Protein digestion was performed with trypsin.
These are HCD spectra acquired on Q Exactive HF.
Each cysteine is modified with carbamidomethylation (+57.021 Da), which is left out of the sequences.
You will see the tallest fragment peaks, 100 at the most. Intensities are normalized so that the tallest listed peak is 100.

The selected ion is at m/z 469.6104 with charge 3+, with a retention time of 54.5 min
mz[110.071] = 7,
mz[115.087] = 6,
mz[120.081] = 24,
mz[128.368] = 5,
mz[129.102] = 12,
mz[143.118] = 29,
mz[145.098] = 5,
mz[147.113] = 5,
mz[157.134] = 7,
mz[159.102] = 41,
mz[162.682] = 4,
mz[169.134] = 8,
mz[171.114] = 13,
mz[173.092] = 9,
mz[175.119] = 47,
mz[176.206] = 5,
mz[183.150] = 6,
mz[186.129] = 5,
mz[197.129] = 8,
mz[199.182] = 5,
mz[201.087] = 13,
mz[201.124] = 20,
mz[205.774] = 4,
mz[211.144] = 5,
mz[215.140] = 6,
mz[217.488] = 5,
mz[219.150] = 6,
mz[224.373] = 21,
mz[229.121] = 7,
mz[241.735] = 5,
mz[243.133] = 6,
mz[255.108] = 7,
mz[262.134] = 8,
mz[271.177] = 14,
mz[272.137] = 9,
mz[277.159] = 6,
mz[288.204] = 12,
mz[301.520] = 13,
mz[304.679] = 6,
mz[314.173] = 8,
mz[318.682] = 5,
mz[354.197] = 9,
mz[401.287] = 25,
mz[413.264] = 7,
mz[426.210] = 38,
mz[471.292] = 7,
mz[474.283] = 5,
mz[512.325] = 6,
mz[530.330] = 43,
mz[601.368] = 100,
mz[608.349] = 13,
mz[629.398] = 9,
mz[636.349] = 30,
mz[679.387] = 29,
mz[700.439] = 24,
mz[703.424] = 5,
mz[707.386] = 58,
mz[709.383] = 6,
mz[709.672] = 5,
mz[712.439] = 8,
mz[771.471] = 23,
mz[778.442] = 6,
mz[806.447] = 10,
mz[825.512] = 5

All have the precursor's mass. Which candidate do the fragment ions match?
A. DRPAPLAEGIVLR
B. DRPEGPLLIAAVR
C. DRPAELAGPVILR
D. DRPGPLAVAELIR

The answer is DRPGPLAVAELIR, option D.

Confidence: 99%
Assigned peaks: y1 at 175.119 | y2 at 288.204 | y3 at 401.287 | y4 at 530.330 | y5 at 601.368 | y6 at 700.439 | y7 at 771.471 | b2 at 272.137 | b4 at 426.210 | b5^2 at 262.134 | b6 at 636.349 | b6^2 at 318.682 | b7 at 707.386 | b7^2 at 354.197 | b8 at 806.447 | y2-NH3 at 271.177 | y4-H2O at 512.325 | b2-NH3 at 255.108 | b12-NH3^2 at 608.349 | a7 at 679.387 | AV-CO internal at 143.118 | AV internal at 171.114 | AE-CO internal at 173.092 | PL-CO internal at 183.150 | AE internal at 201.087 | PL internal at 211.144 | EL-CO internal at 215.140 | EL internal at 243.133 | AEL internal at 314.173